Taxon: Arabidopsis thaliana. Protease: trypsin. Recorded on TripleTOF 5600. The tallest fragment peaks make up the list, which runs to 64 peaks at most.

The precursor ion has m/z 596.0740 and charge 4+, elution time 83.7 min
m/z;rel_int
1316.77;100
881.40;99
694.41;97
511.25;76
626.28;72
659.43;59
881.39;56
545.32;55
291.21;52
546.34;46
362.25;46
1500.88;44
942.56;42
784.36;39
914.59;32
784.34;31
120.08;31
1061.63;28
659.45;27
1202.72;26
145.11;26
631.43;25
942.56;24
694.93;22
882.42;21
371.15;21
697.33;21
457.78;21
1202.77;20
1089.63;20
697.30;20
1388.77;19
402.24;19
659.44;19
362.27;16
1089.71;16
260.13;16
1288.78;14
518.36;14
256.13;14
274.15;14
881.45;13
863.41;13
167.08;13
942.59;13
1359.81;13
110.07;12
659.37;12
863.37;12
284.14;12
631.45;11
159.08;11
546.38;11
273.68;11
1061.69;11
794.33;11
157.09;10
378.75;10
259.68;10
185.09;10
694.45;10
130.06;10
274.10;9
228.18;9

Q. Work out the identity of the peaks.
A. y1 291.21, y2 362.25, y3 511.25, y3^2+ 256.13, y4 626.28, y5 697.30, y6 784.34, y7 881.39, b2 546.34, b2^2+ 273.68, b3 659.44, b4^2+ 378.75, b5 942.56, b6 1089.63, b6^2+ 545.32, b7 1202.72, b8 1316.77, b9^2+ 694.41, b10 1500.88, y7-18 863.37, a2 518.36, a3 631.43, a6 1061.63, int SAD 274.10, int PW 284.14, int PSAD 371.15, tag ion 145.11

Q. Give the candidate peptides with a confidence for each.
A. {"[iTRAQ4plex]-EK[iTRAQ4plex]LPWFLNALPSADC[Methylthio]AK[iTRAQ4plex]": "99%"}